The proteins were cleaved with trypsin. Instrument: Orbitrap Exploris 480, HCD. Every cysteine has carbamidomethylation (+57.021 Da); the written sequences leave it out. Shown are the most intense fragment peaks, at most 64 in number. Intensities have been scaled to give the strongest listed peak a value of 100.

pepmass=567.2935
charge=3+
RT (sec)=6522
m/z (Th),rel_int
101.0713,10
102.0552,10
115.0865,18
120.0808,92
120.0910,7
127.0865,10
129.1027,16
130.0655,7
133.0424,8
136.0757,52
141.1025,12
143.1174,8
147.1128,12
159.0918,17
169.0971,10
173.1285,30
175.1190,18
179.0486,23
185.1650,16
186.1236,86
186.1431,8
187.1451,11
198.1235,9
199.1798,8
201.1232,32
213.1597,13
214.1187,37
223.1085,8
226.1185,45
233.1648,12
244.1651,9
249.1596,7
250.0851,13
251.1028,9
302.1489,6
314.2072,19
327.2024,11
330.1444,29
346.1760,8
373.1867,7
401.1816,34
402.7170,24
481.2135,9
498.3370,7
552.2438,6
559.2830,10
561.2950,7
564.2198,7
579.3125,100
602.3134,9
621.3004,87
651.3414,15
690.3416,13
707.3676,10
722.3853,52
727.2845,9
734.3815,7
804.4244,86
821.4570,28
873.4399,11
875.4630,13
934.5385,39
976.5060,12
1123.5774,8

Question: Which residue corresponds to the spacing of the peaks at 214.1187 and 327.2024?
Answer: The gap amounts to 113.0837; the matching residue is leucine or isoleucine (L/I) at residue mass 113.0841.

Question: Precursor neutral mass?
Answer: The neutral mass is 1698.859 Da, from (m/z − 1.00728) × 3.

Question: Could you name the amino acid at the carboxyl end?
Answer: Lysine [K].

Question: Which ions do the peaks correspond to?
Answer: y1 +K 147.1128, y5 579.3125, y6 +Q 707.3676, y7 +P 804.4244, y7++ 402.7170, y8 +A 875.4630, y9 +T 976.5060, y10 +F 1123.5774, b2 +NV 214.1187, b3 +L 327.2024, y1-H2O 129.1027, y6-NH3 690.3416, b5-H2O 559.2830, a2 186.1236, precursor-H2O+++ 561.2950, internal AP-CO 141.1025, internal AP 169.0971, internal LS-CO 173.1285, internal VL-CO 185.1650, internal PQ-CO 198.1235, internal LS 201.1232, internal VL 213.1597, internal SY-CO 223.1085, internal PQ 226.1185, internal SY 251.1028, immonium Q 101.0713, immonium F 120.0808, immonium Y 136.0757

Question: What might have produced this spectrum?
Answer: NVLSYFTAPQPTSFK
Conf.: 0.99
Next best: none found

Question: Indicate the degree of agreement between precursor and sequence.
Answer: A theoretical m/z of 567.2945 puts the error at -1.8 ppm.